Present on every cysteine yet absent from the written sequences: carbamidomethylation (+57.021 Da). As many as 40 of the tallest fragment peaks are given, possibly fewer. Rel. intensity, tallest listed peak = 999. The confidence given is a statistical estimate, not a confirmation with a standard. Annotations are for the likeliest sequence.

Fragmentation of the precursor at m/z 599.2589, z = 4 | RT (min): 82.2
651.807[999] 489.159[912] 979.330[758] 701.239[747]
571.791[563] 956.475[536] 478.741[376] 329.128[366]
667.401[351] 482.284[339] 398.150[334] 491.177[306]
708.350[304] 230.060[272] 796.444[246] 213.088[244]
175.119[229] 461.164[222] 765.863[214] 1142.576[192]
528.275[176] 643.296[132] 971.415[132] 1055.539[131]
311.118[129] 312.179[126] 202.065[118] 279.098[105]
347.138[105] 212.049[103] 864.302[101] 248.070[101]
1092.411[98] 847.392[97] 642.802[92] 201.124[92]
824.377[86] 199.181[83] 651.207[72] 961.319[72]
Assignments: no ion series assigned
Likeliest peptide: no confident match
Measured neutral mass: 2393.006 Da

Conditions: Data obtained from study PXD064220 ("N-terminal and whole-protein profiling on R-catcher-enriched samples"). The sample was sourced from Homo sapiens. Conditions of this sample: material: cell line lysate, R-catcher-enriched proteins; treatment: R-catcher pull-down (N-terminal arginylation binder); extract: whole-protein tryptic digest, high-pH RPLC fractionated; fraction: high-pH fraction 10. Proteins were subjected to digestion with trypsin. Tandem mass spectra were obtained on Q Exactive by means of HCD fragmentation.